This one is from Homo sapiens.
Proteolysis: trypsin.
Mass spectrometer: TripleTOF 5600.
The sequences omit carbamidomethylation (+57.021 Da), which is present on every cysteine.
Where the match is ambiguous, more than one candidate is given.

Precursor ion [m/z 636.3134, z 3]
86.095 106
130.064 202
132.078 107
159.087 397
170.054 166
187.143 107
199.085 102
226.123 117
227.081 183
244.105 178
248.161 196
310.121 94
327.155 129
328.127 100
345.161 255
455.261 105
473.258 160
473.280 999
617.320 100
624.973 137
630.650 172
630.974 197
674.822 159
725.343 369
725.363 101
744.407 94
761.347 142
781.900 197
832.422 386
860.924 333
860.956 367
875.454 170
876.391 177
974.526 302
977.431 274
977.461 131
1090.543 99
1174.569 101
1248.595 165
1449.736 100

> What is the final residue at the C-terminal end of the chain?
Lysine, i.e. K.

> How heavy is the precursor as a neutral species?
Subtract 1.00728 from the m/z and multiply the result by 3: 1905.918 Da.

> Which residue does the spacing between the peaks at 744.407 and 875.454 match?
The distance between the peaks is 131.047, which fits the residue mass of methionine (M), 131.040.

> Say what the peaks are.
imm(L/I) (86.095) | internal PQ (226.123) | b2 (244.105) | y2 (248.161) | b3-H2O (327.155) | b3 (345.161) | y4-H2O (455.261) | y4 (473.280) | y10++ (617.320) | p-NH3+++ (630.650) | y11++ (674.822) | y12++ (725.343) | y6 (744.407) | y13++ (781.900) | y14++ (832.422) | y15++ (860.924) | y7 (875.454) | y8 (974.526)

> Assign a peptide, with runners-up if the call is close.
1. WGTLTDCVVMRDPQTK, 0.99

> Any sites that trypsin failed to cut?
1 altogether: after R11.

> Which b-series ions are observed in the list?
b2 and b3.

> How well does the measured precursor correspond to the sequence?
The calculated value is m/z 636.3098, and the resulting error is +5.6 ppm.

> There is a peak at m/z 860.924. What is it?
m/z 860.924 corresponds to y15++, i.e. the last 15 residues (GTLTDCVVMRDPQTK), charge 2+.